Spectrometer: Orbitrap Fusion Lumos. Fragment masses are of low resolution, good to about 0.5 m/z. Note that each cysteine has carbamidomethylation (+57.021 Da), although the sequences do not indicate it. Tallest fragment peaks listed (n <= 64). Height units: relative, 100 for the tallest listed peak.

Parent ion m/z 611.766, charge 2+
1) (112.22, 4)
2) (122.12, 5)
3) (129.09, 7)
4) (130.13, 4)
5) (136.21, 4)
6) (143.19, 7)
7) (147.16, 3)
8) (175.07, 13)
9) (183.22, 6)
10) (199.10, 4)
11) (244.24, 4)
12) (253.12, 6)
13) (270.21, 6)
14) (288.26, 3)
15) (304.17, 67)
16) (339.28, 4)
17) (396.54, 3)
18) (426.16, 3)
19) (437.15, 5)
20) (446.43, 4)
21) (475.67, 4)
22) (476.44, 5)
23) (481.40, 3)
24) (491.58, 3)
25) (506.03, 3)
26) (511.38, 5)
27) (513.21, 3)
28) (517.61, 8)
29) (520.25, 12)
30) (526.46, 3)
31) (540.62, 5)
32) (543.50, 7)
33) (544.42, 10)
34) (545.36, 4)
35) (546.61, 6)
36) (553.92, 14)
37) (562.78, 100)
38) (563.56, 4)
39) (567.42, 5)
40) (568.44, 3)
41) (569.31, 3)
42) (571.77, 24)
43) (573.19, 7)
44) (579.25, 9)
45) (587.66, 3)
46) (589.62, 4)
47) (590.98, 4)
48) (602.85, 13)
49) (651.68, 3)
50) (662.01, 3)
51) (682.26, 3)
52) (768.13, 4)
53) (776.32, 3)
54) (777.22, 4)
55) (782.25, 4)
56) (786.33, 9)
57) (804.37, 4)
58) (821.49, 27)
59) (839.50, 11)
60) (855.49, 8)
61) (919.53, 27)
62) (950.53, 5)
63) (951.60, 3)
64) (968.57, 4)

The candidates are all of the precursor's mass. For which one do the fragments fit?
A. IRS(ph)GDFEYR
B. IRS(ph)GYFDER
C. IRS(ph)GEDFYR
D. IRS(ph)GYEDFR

The answer is IRS(ph)GYFDER, option B.

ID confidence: near certain, 99%
Fragment ions:
immonium Y	136.21
y_1	175.07
b_2-17	253.12
b_2	270.21
y_2	304.17
b_3-98	339.28
b_3	437.15
precursor-98(2+)	562.78
precursor-18(2+)	602.85
a_6	776.32
y_6	786.33
b_6	804.37
b_7-98	821.49
y_7-98	855.49
b_7	919.53
b_8-98	950.53
b_8-98+i	951.60